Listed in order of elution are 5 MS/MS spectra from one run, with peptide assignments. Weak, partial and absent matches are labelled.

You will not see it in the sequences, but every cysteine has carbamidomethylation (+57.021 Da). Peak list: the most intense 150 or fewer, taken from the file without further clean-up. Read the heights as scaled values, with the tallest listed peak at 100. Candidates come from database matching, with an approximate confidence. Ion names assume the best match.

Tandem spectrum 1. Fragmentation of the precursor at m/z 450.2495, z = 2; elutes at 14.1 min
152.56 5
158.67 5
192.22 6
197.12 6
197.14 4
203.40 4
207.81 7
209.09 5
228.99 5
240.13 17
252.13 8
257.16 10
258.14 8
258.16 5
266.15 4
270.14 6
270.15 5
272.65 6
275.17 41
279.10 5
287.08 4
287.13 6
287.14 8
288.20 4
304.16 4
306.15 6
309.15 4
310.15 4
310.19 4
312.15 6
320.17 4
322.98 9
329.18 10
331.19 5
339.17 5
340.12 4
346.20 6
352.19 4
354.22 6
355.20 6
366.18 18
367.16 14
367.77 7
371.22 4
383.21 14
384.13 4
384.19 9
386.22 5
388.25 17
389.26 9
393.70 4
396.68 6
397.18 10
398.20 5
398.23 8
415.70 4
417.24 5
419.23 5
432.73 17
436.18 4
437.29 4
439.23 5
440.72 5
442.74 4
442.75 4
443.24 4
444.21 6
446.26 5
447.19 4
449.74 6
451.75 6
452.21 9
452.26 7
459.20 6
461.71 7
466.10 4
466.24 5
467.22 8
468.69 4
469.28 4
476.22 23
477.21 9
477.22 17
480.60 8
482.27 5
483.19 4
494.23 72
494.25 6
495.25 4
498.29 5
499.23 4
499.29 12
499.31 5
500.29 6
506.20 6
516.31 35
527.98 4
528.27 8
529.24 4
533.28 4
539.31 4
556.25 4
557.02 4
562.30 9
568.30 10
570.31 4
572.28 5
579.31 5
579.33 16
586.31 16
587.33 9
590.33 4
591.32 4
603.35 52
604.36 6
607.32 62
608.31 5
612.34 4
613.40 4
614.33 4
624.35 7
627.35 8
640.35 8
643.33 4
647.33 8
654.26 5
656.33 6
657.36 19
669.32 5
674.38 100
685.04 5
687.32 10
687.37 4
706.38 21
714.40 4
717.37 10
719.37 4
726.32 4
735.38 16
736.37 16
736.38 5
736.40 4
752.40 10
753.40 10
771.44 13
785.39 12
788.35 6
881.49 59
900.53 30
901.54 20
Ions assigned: 275.17 = y2; 388.25 = y3; 516.31 = y4; 603.35 = y5; 674.38 = y6; 771.44 = y7; 386.22 = y7++; 384.19 = b4; 257.16 = y2-H2O; 258.14 = y2-NH3; 499.29 = y4-NH3; 586.31 = y5-NH3; 657.36 = y6-NH3; 329.18 = y6-NH3++; 209.09 = b2-NH3; 366.18 = b4-H2O; 367.16 = b4-NH3; 494.23 = b5-H2O; 607.32 = b6-H2O; 608.31 = b6-NH3; 735.38 = b7-H2O; 736.37 = b7-NH3; 500.29 = y4-NH3 isotope; 736.38 = b7-H2O isotope
Rank 1: QPASQLQK
Probability correct: 99%
Runners-up: none in contention
Calculated mass: 898.4872 Da; Residues whose order the peaks leave open: Q7-K8

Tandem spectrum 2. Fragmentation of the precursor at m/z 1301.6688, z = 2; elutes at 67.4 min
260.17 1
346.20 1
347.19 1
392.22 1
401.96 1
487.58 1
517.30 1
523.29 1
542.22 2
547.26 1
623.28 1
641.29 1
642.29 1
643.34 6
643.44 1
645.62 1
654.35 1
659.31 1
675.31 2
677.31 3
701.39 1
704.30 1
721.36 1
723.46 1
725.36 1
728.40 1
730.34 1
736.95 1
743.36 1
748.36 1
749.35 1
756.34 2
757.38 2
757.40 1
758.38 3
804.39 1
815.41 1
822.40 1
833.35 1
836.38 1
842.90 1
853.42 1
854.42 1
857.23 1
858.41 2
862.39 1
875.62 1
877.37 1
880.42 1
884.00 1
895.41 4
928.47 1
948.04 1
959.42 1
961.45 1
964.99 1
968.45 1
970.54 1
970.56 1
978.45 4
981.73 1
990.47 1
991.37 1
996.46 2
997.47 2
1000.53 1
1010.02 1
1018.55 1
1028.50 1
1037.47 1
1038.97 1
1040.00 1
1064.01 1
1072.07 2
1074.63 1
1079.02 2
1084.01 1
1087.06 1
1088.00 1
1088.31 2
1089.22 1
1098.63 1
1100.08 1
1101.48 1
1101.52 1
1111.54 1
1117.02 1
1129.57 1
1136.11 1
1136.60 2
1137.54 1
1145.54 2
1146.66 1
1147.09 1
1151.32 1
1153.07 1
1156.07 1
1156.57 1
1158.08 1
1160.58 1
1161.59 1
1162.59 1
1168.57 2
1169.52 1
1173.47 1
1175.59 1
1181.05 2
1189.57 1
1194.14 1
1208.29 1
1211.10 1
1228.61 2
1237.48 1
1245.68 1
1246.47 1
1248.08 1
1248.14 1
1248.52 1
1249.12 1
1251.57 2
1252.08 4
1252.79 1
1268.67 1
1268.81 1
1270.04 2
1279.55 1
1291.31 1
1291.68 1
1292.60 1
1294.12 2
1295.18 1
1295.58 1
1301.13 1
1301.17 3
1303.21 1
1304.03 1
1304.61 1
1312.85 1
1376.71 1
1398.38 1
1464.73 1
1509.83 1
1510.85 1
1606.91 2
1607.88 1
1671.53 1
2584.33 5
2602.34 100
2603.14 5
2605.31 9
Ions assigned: 347.19 = y3; 643.34 = y6; 757.38 = y7; 1268.67 = y12; 1509.83 = y14; 1606.91 = y15; 1100.08 = y21++; 677.31 = b8; 748.36 = b9; 895.41 = b10; 996.46 = b11; 659.31 = b8-H2O; 730.34 = b9-H2O; 978.45 = b11-H2O; 2602.34 = p; 1510.85 = y14 isotope
Rank 1: SSGTASSVAFTPLQGLEIVNPQAAEK
Probability correct: 90%
Runners-up: none in contention
Calculated mass: 2601.3286 Da; Residues whose order the peaks leave open: S1-A5, S6-V8, L13-Q14, G15-V19, P21-A23, A24-K26

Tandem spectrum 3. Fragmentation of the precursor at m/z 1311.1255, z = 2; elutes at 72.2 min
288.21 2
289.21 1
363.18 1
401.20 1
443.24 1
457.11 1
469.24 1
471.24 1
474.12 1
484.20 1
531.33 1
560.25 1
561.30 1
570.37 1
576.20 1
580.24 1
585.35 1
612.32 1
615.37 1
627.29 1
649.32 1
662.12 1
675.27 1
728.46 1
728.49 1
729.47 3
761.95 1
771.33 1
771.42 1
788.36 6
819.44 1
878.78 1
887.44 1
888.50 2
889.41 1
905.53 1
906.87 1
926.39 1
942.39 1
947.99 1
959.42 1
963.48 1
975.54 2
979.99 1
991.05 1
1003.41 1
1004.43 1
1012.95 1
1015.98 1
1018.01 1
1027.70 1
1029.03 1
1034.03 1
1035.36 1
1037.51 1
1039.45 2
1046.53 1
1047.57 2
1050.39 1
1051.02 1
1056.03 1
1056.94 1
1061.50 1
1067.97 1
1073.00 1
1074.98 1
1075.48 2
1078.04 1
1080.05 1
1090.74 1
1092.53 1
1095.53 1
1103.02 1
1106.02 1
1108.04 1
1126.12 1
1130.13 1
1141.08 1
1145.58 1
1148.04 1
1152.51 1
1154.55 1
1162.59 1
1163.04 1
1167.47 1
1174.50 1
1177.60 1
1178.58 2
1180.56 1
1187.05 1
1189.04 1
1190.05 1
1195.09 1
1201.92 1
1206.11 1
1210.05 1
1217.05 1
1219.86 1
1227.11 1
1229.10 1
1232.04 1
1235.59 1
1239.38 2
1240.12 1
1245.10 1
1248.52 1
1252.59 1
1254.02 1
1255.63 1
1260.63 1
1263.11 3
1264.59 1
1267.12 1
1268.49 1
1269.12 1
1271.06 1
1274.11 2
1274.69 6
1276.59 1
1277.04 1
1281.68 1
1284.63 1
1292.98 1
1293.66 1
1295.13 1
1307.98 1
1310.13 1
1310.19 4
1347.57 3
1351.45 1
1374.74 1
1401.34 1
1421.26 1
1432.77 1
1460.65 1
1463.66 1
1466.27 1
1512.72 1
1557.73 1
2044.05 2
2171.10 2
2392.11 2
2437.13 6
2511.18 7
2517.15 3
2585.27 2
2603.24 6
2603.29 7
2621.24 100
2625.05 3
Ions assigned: 288.21 = y2; 615.37 = y5; 728.46 = y6; 888.50 = y7; 975.54 = y8; 1274.69 = y11; 1095.53 = y19++; 2437.13 = y21; 560.25 = b5; 788.36 = b7; 889.41 = b8; 1004.43 = b9; 1248.52 = b11; 1347.57 = b12; 1460.65 = b13; 1210.05 = y21-H2O++; 771.33 = b7-NH3; 2621.24 = p; 289.21 = y2 isotope
Rank 1: ALSCQEVTDDEVLDASCLLDVLR
Probability correct: 90%
Runners-up: none in contention
Calculated mass: 2620.2360 Da; Residues whose order the peaks leave open: A1-L2, S3-C4, E6-V7, D10-E11, D14-A15, L19-V21, L22-R23

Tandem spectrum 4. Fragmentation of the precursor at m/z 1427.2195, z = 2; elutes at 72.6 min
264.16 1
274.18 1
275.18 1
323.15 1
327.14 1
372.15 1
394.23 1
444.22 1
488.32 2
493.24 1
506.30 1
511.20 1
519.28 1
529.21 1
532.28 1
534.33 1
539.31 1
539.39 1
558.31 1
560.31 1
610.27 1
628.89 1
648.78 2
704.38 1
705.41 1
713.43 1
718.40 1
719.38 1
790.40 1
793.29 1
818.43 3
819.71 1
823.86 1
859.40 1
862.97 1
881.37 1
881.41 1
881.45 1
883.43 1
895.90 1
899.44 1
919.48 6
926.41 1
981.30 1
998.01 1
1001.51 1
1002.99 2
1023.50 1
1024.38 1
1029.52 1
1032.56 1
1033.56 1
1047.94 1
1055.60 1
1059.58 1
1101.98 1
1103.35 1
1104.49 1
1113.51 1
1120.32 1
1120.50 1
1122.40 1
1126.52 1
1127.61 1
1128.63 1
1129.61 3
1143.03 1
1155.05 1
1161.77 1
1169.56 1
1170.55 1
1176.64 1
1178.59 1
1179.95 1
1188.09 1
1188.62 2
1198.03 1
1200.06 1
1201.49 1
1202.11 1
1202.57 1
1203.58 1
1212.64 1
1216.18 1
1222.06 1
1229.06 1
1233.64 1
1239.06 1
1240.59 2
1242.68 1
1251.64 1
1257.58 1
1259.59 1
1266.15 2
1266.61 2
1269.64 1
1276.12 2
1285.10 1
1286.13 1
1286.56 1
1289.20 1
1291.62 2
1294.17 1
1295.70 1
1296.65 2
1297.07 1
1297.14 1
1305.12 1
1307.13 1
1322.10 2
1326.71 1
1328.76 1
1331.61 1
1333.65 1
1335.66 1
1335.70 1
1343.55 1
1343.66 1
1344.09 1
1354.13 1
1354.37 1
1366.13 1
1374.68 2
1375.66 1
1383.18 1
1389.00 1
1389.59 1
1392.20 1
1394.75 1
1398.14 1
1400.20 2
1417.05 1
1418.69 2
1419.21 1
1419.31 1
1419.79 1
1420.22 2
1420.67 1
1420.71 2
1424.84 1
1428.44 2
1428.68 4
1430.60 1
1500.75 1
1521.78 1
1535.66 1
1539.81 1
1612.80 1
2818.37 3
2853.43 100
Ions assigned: 274.18 = y2; 488.32 = y4; 818.43 = y7; 919.48 = y8; 1032.56 = y9; 1335.66 = y12; 444.22 = b4; 1127.61 = b10; 539.31 = b5-H2O; 883.43 = b8-H2O; 1500.75 = b13-H2O; 1418.69 = p-NH3++; 2853.43 = p
Rank 1: CLLGLSEQLLNNYSSEITNSETLVR
Probability correct: 60%
Runners-up: none in contention

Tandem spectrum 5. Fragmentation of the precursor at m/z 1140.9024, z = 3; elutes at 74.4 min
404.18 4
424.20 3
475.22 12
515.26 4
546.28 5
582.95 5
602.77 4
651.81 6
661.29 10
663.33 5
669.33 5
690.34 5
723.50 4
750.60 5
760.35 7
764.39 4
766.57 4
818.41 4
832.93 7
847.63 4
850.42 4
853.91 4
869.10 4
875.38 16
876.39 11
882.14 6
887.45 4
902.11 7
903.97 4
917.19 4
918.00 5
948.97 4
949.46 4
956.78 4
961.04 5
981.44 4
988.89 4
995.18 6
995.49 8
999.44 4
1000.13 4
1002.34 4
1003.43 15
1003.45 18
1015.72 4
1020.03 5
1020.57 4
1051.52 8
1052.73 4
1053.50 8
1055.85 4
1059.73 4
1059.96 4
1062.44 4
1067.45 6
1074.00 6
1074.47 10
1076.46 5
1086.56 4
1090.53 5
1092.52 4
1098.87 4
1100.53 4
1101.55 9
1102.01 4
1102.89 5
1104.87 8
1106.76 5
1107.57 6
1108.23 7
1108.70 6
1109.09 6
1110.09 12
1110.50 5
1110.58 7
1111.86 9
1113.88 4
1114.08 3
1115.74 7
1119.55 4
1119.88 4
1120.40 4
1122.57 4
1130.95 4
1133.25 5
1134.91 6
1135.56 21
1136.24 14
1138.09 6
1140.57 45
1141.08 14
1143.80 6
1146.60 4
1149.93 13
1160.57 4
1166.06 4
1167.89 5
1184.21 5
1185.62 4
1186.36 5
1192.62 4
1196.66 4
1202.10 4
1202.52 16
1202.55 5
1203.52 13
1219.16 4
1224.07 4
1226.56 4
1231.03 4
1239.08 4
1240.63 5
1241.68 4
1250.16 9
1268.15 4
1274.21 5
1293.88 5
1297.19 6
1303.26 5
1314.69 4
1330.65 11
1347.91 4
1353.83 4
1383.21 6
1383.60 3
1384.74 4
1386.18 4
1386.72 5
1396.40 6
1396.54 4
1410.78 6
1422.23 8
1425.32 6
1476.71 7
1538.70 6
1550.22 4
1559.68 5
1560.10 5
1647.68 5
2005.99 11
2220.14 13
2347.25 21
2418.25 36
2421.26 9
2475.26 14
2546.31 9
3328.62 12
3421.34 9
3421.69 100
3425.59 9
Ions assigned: 475.22 = y4; 661.29 = y6; 760.35 = y7; 875.38 = y8; 1003.43 = y10; 1074.47 = y11; 1202.55 = y12; 764.39 = y15++; 669.33 = b6; 1110.09 = b21++; 2347.25 = b22; 2418.25 = b23; 2475.26 = b24; 2546.31 = b25; 995.49 = b19-NH3++; 1101.55 = b21-NH3++; 1134.91 = p-H2O+++; 876.39 = y8 isotope; 1110.58 = b21++ isotope
Rank 1: GNTPLWLASNGGHFDVVQLLVQAGADVDAADNR
Probability correct: 90%
Runners-up: none in contention
Calculated mass: 3419.6858 Da; Residues whose order the peaks leave open: G1-W6, L7-Q18, L19-V21, D28-A29, A30-R33

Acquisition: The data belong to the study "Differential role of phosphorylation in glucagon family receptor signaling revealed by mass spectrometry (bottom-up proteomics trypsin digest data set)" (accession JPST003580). Derived from Homo sapiens. Recorded for this sample: strain: FreeStyle 293-F; material: cells; treatment: biotinylated GCGR agonist; dose: 1 µM; time: 10 min. Protease for the digest: trypsin.